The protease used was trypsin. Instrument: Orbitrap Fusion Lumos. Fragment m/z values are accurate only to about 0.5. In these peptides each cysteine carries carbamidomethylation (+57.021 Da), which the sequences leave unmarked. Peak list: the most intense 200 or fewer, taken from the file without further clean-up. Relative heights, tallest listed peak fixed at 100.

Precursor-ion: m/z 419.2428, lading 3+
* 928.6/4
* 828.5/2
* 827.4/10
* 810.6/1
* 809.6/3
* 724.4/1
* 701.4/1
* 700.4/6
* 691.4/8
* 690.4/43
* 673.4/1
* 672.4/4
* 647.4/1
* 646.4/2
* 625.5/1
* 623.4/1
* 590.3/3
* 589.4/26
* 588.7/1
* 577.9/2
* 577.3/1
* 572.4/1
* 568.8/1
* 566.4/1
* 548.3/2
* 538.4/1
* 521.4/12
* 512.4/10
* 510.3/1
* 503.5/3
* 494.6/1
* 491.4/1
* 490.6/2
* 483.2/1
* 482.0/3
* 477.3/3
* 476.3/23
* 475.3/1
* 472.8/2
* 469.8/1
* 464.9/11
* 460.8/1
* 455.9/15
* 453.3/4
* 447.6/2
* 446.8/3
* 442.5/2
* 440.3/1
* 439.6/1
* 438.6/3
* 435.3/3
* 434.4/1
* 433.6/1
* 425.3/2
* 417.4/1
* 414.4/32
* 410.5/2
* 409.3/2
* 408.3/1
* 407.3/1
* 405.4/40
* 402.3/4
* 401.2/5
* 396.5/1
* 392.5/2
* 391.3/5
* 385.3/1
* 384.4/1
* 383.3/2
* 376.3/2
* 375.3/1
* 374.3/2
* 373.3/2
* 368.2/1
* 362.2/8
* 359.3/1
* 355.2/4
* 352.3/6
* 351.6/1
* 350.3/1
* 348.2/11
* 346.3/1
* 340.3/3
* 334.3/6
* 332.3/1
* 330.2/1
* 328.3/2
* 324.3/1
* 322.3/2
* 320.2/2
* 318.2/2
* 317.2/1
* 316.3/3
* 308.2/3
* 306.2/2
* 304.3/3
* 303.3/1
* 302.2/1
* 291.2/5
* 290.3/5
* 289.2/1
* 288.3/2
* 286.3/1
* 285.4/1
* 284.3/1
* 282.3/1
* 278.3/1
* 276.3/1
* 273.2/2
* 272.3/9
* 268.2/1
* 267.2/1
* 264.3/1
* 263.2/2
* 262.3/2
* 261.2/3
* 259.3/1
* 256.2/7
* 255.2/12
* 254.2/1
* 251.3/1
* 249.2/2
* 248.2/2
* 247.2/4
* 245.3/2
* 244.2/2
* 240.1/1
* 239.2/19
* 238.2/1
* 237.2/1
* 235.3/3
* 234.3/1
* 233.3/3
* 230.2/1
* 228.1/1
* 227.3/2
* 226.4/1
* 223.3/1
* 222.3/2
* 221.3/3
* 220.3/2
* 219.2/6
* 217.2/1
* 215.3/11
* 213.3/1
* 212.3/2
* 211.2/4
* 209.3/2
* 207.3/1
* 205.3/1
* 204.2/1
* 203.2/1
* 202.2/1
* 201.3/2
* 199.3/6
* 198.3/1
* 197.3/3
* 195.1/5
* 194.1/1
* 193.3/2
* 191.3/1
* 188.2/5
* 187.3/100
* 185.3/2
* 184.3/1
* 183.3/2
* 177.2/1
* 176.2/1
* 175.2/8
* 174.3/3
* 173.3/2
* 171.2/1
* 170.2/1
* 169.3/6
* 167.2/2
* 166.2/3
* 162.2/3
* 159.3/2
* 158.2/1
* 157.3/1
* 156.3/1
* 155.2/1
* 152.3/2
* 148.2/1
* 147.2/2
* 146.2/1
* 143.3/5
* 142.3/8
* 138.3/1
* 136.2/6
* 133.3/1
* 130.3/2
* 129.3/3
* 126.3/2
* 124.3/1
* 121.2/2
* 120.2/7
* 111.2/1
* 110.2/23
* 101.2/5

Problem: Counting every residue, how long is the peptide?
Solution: Its length is 11 residues.

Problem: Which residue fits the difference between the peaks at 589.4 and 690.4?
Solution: gap=101.0; residue=threonine (T); residue mass=101.0

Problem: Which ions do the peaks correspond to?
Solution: [(175.2, "y1 +R"), (272.3, "y2 +P"), (476.3, "y4 +GF"), (589.4, "y5 +L"), (690.4, "y6 +T"), (827.4, "y7 +H"), (414.4, "y7(2+)"), (928.6, "y8 +T"), (464.9, "y8(2+)"), (521.4, "y9(2+) +L"), (348.2, "y9(3+)"), (215.3, "b2 +TI"), (255.2, "y2-NH3"), (405.4, "y7-H2O(2+)"), (455.9, "y8-H2O(2+)"), (512.4, "y9-H2O(2+)"), (187.3, "a2"), (110.2, "imm(H)"), (120.2, "imm(F)"), (477.3, "y4+i"), (590.3, "y5+i"), (691.4, "y6+i"), (828.5, "y7+i")]

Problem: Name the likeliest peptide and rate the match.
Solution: TILTHTLGFPR
How sure: 99%

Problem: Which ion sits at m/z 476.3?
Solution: The peak at m/z 476.3 is the ion y4, which here means the last 4 residues (GFPR), charge 1+.

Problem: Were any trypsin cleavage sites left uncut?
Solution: The peptide contains none.

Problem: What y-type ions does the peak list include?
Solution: y1, y2, y4, y5, y6, y7, y8 and y9.

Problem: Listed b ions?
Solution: b2.